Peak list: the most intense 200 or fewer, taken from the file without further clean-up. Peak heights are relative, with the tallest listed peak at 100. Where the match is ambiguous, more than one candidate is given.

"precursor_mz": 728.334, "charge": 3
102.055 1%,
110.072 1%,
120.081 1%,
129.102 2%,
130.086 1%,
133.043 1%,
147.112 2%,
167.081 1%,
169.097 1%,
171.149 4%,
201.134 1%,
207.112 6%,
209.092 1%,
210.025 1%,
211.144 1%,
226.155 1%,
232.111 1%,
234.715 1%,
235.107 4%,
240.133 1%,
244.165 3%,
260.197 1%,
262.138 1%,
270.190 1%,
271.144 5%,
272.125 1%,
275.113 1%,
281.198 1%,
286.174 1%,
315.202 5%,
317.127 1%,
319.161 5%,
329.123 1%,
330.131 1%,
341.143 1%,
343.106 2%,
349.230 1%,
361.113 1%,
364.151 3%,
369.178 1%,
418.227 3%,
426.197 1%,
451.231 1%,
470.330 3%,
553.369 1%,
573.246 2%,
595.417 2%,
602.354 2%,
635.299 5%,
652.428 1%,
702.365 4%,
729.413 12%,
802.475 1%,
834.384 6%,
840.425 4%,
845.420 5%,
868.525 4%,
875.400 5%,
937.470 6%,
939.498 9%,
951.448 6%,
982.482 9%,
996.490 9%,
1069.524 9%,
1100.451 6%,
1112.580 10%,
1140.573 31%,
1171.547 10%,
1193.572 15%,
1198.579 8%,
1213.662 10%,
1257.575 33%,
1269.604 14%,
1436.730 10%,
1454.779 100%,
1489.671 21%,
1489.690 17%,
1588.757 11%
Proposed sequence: YAEAC[Carbamidomethyl]VGYAESHDQALVGDK, probability 0.90
Modifications: carbamidomethylation on C5; Bonds covered: 13 of 19; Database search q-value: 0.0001; Protein: 1,4-alpha-glucan branching enzyme (CHLRE_10g444700v5, A0A2K3DAR1); Location: 595-614; Taxon: Chlamydomonas reinhardtii; Stretches of unproven order: Y1-A2, A4-C5, G7-Y8, H12-Q14, A15-L16
Fragment annotation: 147.112: y1, 262.138: y2, 319.161: y3, 418.227: y4, 602.354: y6, 982.482: y9, 1069.524: y10, 1198.579: y11, 1269.604: y12, 635.299: y12²⁺, 1489.690: y14, 1588.757: y15, 235.107: b2, 364.151: b3, 129.102: y1-H2O, 130.086: y1-NH3, 207.112: a2, 272.125: int. AEA, 317.127: int. C[Carbamidomethyl]VG, 102.055: E immonium, 110.072: H immonium, 133.043: C(cam) immonium

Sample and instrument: The sample under study is from Chlamydomonas reinhardtii. The sample: material: cells, membrane-enriched pellet; treatment: control (UV-B blocked); time: 16 h; medium: High Salt Medium. The peptides come from proteins digested with trypsin. Data were collected on Q Exactive HF.